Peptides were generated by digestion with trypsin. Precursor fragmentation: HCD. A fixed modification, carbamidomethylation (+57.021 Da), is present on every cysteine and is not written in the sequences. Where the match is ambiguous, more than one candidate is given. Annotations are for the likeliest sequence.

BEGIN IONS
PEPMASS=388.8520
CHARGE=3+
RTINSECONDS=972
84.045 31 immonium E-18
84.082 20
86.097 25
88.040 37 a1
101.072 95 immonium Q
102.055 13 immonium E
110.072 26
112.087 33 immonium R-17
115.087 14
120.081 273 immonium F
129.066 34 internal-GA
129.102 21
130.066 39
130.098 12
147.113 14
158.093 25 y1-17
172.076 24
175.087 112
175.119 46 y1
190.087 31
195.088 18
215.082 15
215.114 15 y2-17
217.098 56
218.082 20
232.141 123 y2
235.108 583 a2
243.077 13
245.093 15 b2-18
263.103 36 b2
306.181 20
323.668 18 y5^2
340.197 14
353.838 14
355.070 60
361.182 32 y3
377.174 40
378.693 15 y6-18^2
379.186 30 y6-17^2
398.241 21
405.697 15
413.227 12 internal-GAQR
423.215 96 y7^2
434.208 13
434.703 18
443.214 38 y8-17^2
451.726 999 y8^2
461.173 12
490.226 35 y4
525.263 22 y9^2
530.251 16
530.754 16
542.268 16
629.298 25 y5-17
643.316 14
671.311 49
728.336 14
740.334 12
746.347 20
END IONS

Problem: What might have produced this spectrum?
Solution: DFGAQREEGR - 99%